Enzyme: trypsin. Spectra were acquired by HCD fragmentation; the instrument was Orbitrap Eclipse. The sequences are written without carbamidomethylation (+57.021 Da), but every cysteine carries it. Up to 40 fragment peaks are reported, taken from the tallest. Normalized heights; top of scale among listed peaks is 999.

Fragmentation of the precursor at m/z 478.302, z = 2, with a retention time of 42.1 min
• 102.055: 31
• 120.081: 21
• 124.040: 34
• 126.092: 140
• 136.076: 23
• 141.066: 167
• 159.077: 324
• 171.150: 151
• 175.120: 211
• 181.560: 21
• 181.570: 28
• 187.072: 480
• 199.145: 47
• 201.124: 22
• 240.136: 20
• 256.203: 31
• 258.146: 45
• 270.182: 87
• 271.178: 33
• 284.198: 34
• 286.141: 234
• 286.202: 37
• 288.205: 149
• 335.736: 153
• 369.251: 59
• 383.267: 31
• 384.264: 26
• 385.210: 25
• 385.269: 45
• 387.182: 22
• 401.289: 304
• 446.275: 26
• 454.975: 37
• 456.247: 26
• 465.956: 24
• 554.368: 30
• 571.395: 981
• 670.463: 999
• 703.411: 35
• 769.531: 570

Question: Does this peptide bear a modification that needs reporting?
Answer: Yes, the peptide is modified: acetylation on K5.

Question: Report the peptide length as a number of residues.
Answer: 8 residues long.

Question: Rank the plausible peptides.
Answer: GEVVK[Acetyl]IIR (confidence 99%)

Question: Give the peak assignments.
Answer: {"102.055": "immonium E", "126.092": "immonium K(ac)-NH3", "159.077": "a2", "171.150": "int VV-CO", "175.120": "y1", "187.072": "b2", "199.145": "int VV", "256.203": "int K[Acetyl]I-CO", "258.146": "a3", "270.182": "int VK[Acetyl]", "271.178": "y2-NH3", "284.198": "int K[Acetyl]I", "286.141": "b3", "286.202": "y4^2", "288.205": "y2", "335.736": "y5^2", "369.251": "int VVK[Acetyl]", "383.267": "int VK[Acetyl]I", "384.264": "y3-NH3", "385.210": "b4", "385.269": "y6^2", "401.289": "y3", "554.368": "y4-NH3", "571.395": "y4", "670.463": "y5", "769.531": "y6"}

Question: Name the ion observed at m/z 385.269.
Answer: The ion y6^2 gives the peak at m/z 385.269; it corresponds to the last 6 residues (VVKIIR), charge 2+.

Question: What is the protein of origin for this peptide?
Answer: DNA-directed RNA polymerases I, II, and III subunit RPABC1 (RPB5, P20434), residues 193 to 200.

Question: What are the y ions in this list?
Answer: y1, y2, y3, y4, y5 and y6.

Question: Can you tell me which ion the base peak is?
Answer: m/z 670.463 = y5; the last 5 residues (VKIIR), charge 1+.